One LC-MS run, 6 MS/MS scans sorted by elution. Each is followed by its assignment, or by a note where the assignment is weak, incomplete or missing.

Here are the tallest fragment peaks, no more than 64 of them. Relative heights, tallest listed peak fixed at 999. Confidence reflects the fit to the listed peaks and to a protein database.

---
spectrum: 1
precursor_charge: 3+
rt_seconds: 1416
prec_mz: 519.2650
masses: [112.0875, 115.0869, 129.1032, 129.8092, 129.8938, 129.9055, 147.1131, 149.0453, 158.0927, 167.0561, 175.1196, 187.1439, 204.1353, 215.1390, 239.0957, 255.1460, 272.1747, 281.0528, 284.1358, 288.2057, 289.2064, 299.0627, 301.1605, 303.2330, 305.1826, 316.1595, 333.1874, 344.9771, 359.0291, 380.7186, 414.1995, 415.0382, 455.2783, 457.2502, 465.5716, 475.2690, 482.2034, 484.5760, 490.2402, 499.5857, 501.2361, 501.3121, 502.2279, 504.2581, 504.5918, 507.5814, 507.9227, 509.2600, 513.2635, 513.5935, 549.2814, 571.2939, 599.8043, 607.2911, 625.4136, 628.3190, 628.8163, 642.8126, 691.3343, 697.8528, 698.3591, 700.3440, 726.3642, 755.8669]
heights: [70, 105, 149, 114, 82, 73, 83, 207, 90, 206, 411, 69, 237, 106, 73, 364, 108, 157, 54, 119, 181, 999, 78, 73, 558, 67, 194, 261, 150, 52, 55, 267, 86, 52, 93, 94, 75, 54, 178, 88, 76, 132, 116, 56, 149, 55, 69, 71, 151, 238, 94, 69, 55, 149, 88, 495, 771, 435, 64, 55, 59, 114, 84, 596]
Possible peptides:
1. SGRGTGR[+28.0313]GGGGGGGGGAPR, 0.75
Measured neutral mass: 1554.773 Da
Interpreted peaks: 628.3190: y_8, 642.8126: b_17²⁺, 175.1196: y_1, 255.1460: y_2-NH3, 513.5935: p-NH3³⁺, 513.2635: p-H2O³⁺, 607.2911: b_16²⁺, 272.1747: y_2, 549.2814: y_14²⁺, 158.0927: y_1-NH3, 726.3642: y_18-NH3²⁺, 301.1605: b_3, 112.0875: imm R-NH3, 571.2939: y_7, 691.3343: b_18²⁺, 698.3591: y_17-NH3²⁺ M+1, 599.8043: y_15²⁺, 697.8528: y_17-NH3²⁺, 284.1358: b_3-NH3, 457.2502: y_5

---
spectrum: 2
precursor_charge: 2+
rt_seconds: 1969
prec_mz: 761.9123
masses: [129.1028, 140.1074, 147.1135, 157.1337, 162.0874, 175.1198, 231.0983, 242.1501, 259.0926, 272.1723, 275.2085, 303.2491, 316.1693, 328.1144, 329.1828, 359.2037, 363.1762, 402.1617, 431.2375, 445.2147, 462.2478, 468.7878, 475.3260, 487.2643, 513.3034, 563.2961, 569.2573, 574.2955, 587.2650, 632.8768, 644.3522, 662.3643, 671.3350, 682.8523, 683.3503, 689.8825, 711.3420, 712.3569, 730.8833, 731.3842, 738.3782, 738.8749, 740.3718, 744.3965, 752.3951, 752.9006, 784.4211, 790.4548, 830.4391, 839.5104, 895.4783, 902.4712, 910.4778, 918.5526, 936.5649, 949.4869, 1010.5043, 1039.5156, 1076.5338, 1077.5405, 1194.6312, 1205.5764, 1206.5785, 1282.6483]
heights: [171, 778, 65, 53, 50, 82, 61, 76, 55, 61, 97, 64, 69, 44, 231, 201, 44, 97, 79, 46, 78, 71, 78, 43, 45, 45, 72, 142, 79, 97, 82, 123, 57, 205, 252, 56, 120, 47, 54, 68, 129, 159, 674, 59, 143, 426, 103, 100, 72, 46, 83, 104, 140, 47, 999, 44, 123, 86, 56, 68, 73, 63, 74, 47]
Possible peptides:
1. EESGK[+56.0262]PGAHVTVKK, 0.40
Measured neutral mass: 1521.810 Da
Interpreted peaks: 936.5649: y_9, 752.9006: p-H2O²⁺, 329.1828: int. SGK[+56.0262], 129.1028: y_1-H2O, 632.8768: y_12²⁺, 275.2085: y_2, 587.2650: b_5, 462.2478: int. PGAHV, 475.3260: y_4, 569.2573: b_5-H2O, 468.7878: y_9²⁺, 147.1135: y_1, 231.0983: a_2, 259.0926: b_2, 918.5526: y_9-H2O, 839.5104: y_8, 563.2961: int. PGAHVT, 363.1762: int. PGAH, 328.1144: b_3-H2O

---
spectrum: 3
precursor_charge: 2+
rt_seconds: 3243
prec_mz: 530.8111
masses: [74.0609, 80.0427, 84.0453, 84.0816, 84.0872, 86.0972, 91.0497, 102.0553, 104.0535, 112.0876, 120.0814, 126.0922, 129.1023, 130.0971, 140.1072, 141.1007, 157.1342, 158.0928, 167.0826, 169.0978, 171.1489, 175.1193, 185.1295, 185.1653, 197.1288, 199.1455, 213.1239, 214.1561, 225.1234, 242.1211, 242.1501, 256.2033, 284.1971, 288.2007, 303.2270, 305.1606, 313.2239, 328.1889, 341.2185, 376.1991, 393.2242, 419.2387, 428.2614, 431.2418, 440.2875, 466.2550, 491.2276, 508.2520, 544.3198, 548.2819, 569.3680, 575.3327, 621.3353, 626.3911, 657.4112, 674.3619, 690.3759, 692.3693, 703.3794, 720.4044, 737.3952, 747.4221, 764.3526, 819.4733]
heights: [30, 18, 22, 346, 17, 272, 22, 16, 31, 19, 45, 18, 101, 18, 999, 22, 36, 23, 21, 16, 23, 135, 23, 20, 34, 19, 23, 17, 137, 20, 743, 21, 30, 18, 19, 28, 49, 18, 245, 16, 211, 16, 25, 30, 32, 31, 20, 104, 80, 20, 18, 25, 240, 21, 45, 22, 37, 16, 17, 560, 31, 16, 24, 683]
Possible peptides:
1. GK[+56.0262]VVIDAFR, 0.90
Measured neutral mass: 1059.608 Da
Interpreted peaks: 242.1501: b_2, 819.4733: y_7, 720.4044: y_6, 86.0972: imm L/I, 341.2185: b_3, 621.3353: y_5, 393.2242: y_3, 225.1234: b_2-NH3, 175.1193: y_1, 508.2520: y_4, 313.2239: a_3, 120.0814: imm F, 440.2875: b_4, 284.1971: int. K[+56.0262]V, 305.1606: y_2-NH3, 158.0928: y_1-NH3, 171.1489: int. VV-CO, 256.2033: int. K[+56.0262]V-CO, 491.2276: y_4-NH3, 199.1455: int. VV, 112.0876: imm R-NH3, 328.1889: int. VID, 703.3794: y_6-NH3, 214.1561: a_2, 376.1991: y_3-NH3

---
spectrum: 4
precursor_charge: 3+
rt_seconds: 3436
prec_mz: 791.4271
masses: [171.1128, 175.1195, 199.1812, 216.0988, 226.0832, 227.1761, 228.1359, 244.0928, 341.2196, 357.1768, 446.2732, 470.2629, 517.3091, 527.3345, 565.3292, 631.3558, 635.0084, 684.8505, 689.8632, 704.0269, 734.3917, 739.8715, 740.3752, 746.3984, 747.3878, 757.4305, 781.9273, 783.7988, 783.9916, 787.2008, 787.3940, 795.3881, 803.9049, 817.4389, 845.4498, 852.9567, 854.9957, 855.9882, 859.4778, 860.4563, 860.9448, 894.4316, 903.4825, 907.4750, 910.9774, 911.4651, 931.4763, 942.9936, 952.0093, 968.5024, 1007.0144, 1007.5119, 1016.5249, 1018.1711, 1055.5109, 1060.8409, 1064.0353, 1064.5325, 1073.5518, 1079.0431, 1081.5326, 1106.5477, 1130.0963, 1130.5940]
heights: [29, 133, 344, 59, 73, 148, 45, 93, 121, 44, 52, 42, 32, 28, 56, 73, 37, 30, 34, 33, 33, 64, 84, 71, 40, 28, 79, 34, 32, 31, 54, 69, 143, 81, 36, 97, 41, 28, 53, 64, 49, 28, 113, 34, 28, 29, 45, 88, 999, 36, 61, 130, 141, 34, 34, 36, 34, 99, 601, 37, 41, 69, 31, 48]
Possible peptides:
1. IINEPTAAAIAYGLDRTGK[+56.0262]GER, 0.80
Measured neutral mass: 2371.259 Da
Interpreted peaks: 952.0093: y_18²⁺, 1073.5518: y_20²⁺, 199.1812: a_2, 227.1761: b_2, 1016.5249: y_19²⁺, 175.1195: y_1, 341.2196: b_3, 903.4825: y_17²⁺, 852.9567: y_16²⁺, 244.0928: int. NE, 817.4389: y_15²⁺, 781.9273: y_14²⁺, 226.0832: int. NE-H2O, 746.3984: y_13²⁺, 216.0988: int. NE-CO, 859.4778: y_7, 1130.5940: y_21²⁺ M+1, 228.1359: int. IN, 357.1768: int. INE, 470.2629: b_4, 689.8632: y_12²⁺, 1130.0963: y_21²⁺, 171.1128: int. GL

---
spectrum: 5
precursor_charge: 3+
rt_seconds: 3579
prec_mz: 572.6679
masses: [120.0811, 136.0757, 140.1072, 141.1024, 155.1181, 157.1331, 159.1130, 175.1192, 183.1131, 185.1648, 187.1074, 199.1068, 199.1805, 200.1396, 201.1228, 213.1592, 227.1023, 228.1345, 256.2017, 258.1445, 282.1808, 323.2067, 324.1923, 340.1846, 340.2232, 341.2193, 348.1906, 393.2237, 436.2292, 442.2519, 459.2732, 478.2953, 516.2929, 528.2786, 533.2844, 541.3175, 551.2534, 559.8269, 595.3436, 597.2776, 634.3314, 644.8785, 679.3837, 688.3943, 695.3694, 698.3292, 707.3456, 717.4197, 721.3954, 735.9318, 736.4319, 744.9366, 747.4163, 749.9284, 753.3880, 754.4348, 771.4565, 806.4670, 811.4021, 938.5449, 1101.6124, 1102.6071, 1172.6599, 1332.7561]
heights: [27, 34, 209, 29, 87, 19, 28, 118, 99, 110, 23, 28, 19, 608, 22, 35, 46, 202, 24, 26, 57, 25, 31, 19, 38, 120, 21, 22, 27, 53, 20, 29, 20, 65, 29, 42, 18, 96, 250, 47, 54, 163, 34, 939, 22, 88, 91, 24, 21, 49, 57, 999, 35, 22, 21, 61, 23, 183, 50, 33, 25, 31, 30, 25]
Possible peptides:
1. NLLSVAYK[+56.0262]NVVGARR, 0.90
Measured neutral mass: 1714.982 Da
Interpreted peaks: 744.9366: y_13²⁺, 688.3943: y_12²⁺, 200.1396: a_2, 595.3436: y_10²⁺, 228.1345: b_2, 644.8785: y_11²⁺, 341.2193: b_3, 175.1192: y_1, 183.1131: int. LS-H2O, 559.8269: y_9²⁺, 754.4348: y_7-NH3, 736.4319: y_13-H2O²⁺ M+1, 442.2519: y_4-NH3, 735.9318: y_13-H2O²⁺, 541.3175: y_5-NH3, 679.3837: y_12-H2O²⁺, 136.0757: imm Y, 1102.6071: y_9-NH3 M+1, 324.1923: b_3-NH3, 1172.6599: y_10-NH3, 478.2953: y_8²⁺, 159.1130: int. SV-CO, 258.1445: int. SVA, 1101.6124: y_9-NH3, 323.2067: b_3-H2O, 187.1074: int. SV, 771.4565: y_7, 201.1228: int. LS, 348.1906: int. YK[+56.0262]

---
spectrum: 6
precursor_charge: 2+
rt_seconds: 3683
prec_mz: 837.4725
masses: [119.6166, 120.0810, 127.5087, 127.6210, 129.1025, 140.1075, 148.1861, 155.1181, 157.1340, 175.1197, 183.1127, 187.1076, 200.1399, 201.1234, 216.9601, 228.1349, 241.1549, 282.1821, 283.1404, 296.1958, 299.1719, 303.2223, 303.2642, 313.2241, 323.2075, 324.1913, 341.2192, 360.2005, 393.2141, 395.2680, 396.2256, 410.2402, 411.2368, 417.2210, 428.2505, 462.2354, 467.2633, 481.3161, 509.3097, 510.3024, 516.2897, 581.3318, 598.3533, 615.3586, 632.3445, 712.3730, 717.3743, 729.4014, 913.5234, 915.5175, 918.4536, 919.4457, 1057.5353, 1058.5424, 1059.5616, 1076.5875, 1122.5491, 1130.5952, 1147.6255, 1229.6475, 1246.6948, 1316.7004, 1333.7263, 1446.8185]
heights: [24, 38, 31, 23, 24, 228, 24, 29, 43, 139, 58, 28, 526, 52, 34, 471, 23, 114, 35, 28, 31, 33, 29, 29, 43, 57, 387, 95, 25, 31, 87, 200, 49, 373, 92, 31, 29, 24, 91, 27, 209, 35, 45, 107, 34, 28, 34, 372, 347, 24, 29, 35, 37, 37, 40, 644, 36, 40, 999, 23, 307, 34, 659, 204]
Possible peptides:
1. NLLSVAYK[+56.0262]NVVGGQR, 0.90
Measured neutral mass: 1672.930 Da
Interpreted peaks: 1147.6255: y_10, 1333.7263: y_12, 1076.5875: y_9, 200.1399: a_2, 228.1349: b_2, 341.2192: b_3, 417.2210: y_4, 729.4014: y_7, 913.5234: y_8, 1246.6948: y_11, 516.2897: y_5, 1446.8185: y_13, 410.2402: b_4-H2O, 175.1197: y_1, 615.3586: y_6, 360.2005: y_3, 428.2505: b_4, 509.3097: b_5-H2O, 183.1127: int. LS-H2O, 324.1913: b_3-NH3, 201.1234: int. LS, 598.3533: b_6, 323.2075: b_3-H2O, 1059.5616: y_9-NH3, 1130.5952: y_10-NH3, 581.3318: b_6-NH3, 1316.7004: y_12-NH3, 299.1719: int. K[+56.0262]N, 462.2354: int. YK[+56.0262]N, 313.2241: a_3, 712.3730: y_7-NH3, 187.1076: int. SV

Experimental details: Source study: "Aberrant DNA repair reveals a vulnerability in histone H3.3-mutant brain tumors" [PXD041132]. Sampled organism(s): Homo sapiens. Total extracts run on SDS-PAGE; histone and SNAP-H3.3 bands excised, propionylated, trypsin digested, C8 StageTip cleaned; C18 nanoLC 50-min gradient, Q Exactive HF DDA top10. Sample details: strain: U2OS; material: cells (histone gel bands from total extract). Proteolytic enzyme: trypsin. The fragmentation method was HCD, and the measurements were made on Q Exactive HF.